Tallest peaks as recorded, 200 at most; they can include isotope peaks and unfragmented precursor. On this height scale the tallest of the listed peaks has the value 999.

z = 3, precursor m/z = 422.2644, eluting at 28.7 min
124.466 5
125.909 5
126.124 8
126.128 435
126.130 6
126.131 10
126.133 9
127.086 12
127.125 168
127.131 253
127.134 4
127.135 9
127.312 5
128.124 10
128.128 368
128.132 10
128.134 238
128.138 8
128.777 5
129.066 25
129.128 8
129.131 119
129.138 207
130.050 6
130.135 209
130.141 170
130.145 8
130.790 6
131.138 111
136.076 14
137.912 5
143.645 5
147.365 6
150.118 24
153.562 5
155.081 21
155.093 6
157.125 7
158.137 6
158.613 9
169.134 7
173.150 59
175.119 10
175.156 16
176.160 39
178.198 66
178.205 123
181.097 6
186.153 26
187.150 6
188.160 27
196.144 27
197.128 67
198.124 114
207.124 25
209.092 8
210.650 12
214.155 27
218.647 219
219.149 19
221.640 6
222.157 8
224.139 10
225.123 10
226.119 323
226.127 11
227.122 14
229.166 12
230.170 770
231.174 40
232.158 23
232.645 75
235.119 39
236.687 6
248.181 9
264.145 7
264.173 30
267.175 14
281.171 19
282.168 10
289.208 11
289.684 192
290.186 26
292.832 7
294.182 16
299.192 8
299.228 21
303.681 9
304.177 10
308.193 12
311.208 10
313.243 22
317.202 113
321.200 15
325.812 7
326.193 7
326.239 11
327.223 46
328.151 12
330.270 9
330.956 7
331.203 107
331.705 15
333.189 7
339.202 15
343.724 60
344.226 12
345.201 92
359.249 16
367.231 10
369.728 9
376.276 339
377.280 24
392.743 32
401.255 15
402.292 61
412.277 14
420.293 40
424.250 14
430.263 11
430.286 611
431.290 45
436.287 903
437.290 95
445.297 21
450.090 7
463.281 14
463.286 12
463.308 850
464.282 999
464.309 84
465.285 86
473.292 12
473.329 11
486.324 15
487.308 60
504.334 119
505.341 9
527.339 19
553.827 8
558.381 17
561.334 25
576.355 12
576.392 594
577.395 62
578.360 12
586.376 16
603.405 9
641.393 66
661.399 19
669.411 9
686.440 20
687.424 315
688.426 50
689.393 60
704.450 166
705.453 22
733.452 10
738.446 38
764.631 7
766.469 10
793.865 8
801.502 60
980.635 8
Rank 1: (tmt)-PHPQISK(tmt), probability 0.99
PTMs: a TMT 6/10/11-plex tag on the N-terminus and a TMT 6/10/11-plex tag on K7
Formula: C52[13C]8H99N13[15N]2O14
Calculated mass: 1263.7705 Da
Bond coverage: 6 of 6
Taxon: Mus musculus
Neutral mass: 1263.771 Da
Residues the ladder does not order: none
Fragment assignments: 126.124 reporter ion, 126.128 reporter ion, 126.130 reporter ion, 126.131 reporter ion, 126.133 reporter ion, 127.125 reporter ion, 127.131 reporter ion, 127.134 reporter ion, 127.135 reporter ion, 128.124 reporter ion, 128.128 reporter ion, 128.132 reporter ion, 128.134 reporter ion, 128.138 reporter ion, 129.128 reporter ion, 129.131 reporter ion, 129.138 reporter ion, 130.135 reporter ion, 130.141 reporter ion, 130.145 reporter ion, 131.138 reporter ion, 198.124 PQ-CO internal, 207.124 HP-CO internal, 226.119 PQ internal, 227.122 PQ internal isotope, 230.170 cleaved tag, 231.174 cleaved tag isotope, 232.158 y2++, 232.645 b2++, 235.119 HP internal, 281.171 b3++, 299.228 a1, 327.223 b1, 339.202 PQI internal, 343.724 y4-H2O++, 344.226 y4-H2O++ isotope, 345.201 b4++, 359.249 y1-NH3, 376.276 y1, 377.280 y1 isotope, 401.255 y5++, 436.287 a2, 437.290 a2 isotope, 445.297 y2-H2O, 463.308 y2, 464.282 b2, 464.309 y2 isotope, 465.285 b2 isotope, 558.381 y3-H2O, 561.334 b3, 576.392 y3, 577.395 y3 isotope, 661.399 a4, 686.440 y4-H2O, 687.424 y4-NH3, 688.426 y4-NH3 isotope, 689.393 b4, 704.450 y4, 705.453 y4 isotope, 801.502 y5

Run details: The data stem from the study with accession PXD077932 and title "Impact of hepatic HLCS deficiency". Origin (species): Mus musculus. Experimental condition: run type: fraction series; material: liver; genotype: Hlcs floxed; time: 24 h fasted; tmt mix: eGFP-injected control and iCre-injected Hlcs liver knockout; fraction: 6. The digesting enzyme was trypsin. Instrument and fragmentation method: Orbitrap Fusion Lumos, HCD.